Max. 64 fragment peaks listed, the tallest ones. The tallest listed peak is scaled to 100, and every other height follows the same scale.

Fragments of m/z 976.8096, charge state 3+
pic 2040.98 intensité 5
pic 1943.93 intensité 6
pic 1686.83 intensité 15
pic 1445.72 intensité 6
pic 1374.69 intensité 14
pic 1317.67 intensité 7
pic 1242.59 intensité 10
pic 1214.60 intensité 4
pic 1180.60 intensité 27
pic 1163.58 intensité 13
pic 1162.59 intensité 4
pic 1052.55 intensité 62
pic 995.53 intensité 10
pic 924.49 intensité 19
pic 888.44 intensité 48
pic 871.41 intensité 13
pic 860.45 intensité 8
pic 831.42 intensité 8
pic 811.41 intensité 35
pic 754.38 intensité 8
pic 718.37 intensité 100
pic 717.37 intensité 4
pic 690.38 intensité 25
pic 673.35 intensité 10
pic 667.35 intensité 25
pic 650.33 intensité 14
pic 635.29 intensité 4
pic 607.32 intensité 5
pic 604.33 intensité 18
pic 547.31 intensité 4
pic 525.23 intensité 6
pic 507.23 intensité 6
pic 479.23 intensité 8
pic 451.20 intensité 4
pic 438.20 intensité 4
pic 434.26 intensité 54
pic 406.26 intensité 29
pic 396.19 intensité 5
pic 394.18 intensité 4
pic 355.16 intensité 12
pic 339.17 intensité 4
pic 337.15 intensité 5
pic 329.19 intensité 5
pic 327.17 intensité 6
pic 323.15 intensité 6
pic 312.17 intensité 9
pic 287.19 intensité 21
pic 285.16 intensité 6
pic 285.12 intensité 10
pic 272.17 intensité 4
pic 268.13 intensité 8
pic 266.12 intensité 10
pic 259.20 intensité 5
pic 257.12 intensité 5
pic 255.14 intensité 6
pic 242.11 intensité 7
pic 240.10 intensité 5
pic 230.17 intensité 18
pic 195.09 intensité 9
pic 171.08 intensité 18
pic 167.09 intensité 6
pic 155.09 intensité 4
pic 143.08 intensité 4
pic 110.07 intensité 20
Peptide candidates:
1. (tmt)-GFP(ox)GNP(ox)GPP(ox)GSP(ox)GAAGHQGAIGSP(ox)GPAGPR (prob. 70%)
2. anything else (prob. 30%)
Measured neutral mass: 2927.407 Da
What each peak is: 718.37 (b5); 1052.55 (y12); 434.26 (b2); 888.44 (b7); 811.41 (y9); 406.26 (a2); 1180.60 (y13); 667.35 (y7); 690.38 (a5); 287.19 (b1); 110.07 (Imm-H); 924.49 (y10); 604.33 (b4); 171.08 (int. P(ox)G); 230.17 (cleaved tag); 1686.83 (y19); 1374.69 (y15); 650.33 (y7-NH3); 1163.58 (y13-NH3); 871.41 (b7-NH3); 355.16 (int. PP(ox)GS); 266.12 (int. HQ); 1242.59 (b11); 995.53 (y11); 285.12 (int. P(ox)GN); 312.17 (y3-NH3); 195.09 (int. GH); 268.13 (int. P(ox)GP); 754.38 (y8); 860.45 (a7); 831.42 (b6); 1317.67 (y14); 242.11 (int. P(ox)GA); 1445.72 (y16); 1943.93 (y22); 167.09 (int. GH-CO); 525.23 (int. P(ox)GPP(ox)GS); 323.15 (int. GHQ); 255.14 (y2-NH3); 396.19 (int. P(ox)GPAG); 329.19 (y3); 259.20 (a1); 257.12 (int. QGA); 2040.98 (y23); 272.17 (y2); 339.17 (int. P(ox)GPA); 394.18 (int. AGHQ); 1214.60 (a11); 438.20 (int. P(ox)GPP(ox)G); 143.08 (int. AA); 547.31 (b3); 1162.59 (y13-H2O)

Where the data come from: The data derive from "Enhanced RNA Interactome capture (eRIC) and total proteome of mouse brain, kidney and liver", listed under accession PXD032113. Sample source (organism): Mus musculus. Ex vivo enhanced RNA interactome capture (eRIC) was used to define the RNA-bound proteomes of mouse brain, kidney and liver, comparing UV-crosslinked organ cryosections with non-crosslinked controls and with the total proteome input. The sample: strain: C57BL/6J; genotype: wild type. Protease used: trypsin. What were the spectra measured on? Orbitrap Fusion Lumos.